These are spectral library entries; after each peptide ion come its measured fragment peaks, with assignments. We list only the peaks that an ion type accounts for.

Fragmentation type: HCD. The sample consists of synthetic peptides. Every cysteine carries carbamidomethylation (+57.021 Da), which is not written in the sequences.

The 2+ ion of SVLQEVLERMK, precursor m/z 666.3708
129.102 | 8 = y1-H2O
147.112 | 6 = y1
159.113 | 15 = a2
187.108 | 24 = b2
242.149 | 12 = int(LQ)
258.109 | 3 = int(QE)
278.153 | 10 = y2
300.191 | 13 = b3
371.192 | 3 = int(LQE)
428.249 | 4 = b4
434.255 | 19 = y3
508.265 | 7 = y8-NH3^2
516.779 | 19 = y8^2
527.797 | 15 = b9^2
539.280 | 4 = b5-H2O
557.292 | 10 = b5
563.294 | 19 = y4
564.310 | 7 = y9-H2O^2
573.321 | 100 = y9^2
622.860 | 4 = y10^2
623.358 | 4 = y10^2 13C
638.350 | 5 = b6-H2O
656.363 | 8 = b6
657.370 | 16 = precursor-H2O^2
657.863 | 37 = precursor-NH3^2
676.381 | 32 = y5
775.446 | 21 = y6
904.492 | 33 = y7
1015.529 | 3 = y8-NH3
1032.549 | 21 = y8
1054.584 | 12 = b9
1145.636 | 12 = y9
1185.632 | 9 = b10
Est. probability: 99%

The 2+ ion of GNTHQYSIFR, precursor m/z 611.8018
110.072 | 5 = immonium H
136.076 | 2 = immonium Y
172.072 | 7 = b2
173.129 | 2 = int(SI-CO)
175.119 | 11 = y1
201.124 | 2 = int(SI)
239.114 | 4 = int(TH)
273.120 | 4 = b3
305.161 | 3 = y2-NH3
322.187 | 8 = y2
382.184 | 11 = a4
392.168 | 5 = b4-H2O
410.179 | 21 = b4
435.272 | 4 = y3
475.746 | 52 = y7^2
517.265 | 7 = y8-H2O^2
521.208 | 2 = b5-NH3
522.304 | 18 = y4
526.270 | 37 = y8^2
538.237 | 23 = b5
574.776 | 2 = y9-NH3^2
583.293 | 7 = y9^2
602.797 | 64 = precursor-H2O^2
603.292 | 100 = precursor-NH3^2
685.367 | 39 = y5
701.300 | 9 = b6
788.336 | 3 = b7
796.399 | 2 = y6-NH3
813.426 | 46 = y6
883.404 | 3 = b8-H2O
901.420 | 3 = b8
950.485 | 15 = y7
1048.485 | 4 = b9
1051.535 | 4 = y8
Est. probability: 99%

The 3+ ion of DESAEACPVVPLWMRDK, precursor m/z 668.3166
129.102 | 20 = y1-H2O
147.113 | 13 = y1
217.082 | 38 = a2
245.077 | 52 = b2
314.100 | 12 = b3-H2O
332.108 | 14 = b3
385.133 | 12 = b4-H2O
473.254 | 11 = y7^2
620.848 | 39 = y10^2
700.862 | 36 = y11^2
736.381 | 50 = y12^2
800.902 | 67 = y13^2
836.415 | 45 = y14^2
870.931 | 16 = y15-H2O^2
879.936 | 100 = y15^2
945.494 | 36 = y7
1240.688 | 10 = y10
Est. probability: 99%